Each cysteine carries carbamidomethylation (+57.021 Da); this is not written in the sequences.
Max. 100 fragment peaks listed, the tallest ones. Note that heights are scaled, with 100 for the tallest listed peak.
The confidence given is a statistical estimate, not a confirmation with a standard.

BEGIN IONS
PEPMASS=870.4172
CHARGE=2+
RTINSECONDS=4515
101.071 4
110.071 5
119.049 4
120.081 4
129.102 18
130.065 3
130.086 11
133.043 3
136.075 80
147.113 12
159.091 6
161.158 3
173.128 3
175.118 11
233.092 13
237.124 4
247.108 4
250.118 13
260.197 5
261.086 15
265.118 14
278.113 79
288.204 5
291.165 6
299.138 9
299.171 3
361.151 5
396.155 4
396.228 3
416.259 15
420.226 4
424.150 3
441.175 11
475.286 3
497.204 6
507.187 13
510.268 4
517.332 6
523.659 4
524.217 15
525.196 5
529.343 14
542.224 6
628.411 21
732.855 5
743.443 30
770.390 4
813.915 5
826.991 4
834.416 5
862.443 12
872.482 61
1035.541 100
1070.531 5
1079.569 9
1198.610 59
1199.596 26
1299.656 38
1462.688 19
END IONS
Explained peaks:
mz,ion
175.118,y1
288.204,y2
416.259,y3
529.343,y4
628.411,y5
743.443,y6
872.482,y7
1035.541,y8
1198.610,y9
1299.656,y10
278.113,b2
441.175,b3
542.224,b4
261.086,b2-NH3
424.150,b3-NH3
524.217,b4-H2O
525.196,b4-NH3
250.118,a2
237.124,internal YT-CO
247.108,internal YT-H2O
265.118,internal YT
101.071,imm(Q)
136.075,imm(Y)
Candidates:
1) YNYTYYEDVIQIR - 0.99
Modifications: none | Calculated monoisotopic mass: 1738.8203 Da | Share of listed intensity explained: 71% | Bonds covered: 11 of 12 | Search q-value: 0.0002 | Order taken from the database: Y1-N2

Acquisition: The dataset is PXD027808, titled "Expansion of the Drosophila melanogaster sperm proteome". The sample under study is from Drosophila melanogaster. Recorded for this sample: strain: w1118; material: sperm from seminal vesicles; time: 7 days old; medium: cornmeal medium. Proteins were cut into peptides with trypsin. Instrument: Q Exactive.